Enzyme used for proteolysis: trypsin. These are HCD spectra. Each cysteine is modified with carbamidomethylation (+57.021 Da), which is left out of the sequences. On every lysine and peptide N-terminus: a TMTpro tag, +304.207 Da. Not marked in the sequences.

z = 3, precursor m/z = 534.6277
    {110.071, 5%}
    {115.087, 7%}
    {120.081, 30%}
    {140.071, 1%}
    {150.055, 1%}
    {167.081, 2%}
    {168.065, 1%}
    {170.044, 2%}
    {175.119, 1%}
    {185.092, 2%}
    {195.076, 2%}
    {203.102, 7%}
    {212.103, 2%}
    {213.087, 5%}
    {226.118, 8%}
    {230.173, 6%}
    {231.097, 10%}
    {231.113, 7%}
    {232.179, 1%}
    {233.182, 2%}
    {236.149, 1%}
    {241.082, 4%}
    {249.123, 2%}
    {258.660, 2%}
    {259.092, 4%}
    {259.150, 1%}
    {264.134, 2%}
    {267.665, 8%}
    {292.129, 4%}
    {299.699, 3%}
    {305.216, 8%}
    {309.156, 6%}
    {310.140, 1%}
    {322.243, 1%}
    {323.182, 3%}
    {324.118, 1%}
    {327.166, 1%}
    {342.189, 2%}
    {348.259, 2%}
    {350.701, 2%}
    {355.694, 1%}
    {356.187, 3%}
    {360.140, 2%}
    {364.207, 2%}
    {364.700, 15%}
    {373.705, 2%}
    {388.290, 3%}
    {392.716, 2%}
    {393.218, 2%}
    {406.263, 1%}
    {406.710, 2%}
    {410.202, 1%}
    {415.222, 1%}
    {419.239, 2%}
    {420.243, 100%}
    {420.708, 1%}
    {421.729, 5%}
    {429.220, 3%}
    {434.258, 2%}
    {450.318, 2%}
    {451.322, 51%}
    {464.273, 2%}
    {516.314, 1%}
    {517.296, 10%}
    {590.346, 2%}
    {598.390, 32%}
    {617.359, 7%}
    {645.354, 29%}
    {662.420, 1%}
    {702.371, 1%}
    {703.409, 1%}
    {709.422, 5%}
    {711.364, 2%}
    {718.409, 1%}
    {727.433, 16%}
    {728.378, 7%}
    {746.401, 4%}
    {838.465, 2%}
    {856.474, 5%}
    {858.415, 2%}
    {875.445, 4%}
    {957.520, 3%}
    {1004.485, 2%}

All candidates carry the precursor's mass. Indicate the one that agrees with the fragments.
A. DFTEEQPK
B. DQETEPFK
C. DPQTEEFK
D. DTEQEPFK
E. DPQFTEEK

The answer is C, DPQTEEFK.

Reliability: 99%
Peak identities:
451.322 → y1
598.390 → y2
299.699 → y2^2
727.433 → y3
856.474 → y4
957.520 → y5
420.243 → b1
517.296 → b2
645.354 → b3
746.401 → b4
875.445 → b5
1004.485 → b6
709.422 → y3-18
838.465 → y4-18
858.415 → b5-17
617.359 → a3
718.409 → a4
203.102 → int. TE-28
213.087 → int. TE-18
226.118 → int. PQ
231.097 → int. TE
241.082 → int. EE-18
259.092 → int. EE
309.156 → int. PQT-18
327.166 → int. PQT
360.140 → int. TEE
120.081 → immonium F
305.216 → cleaved tag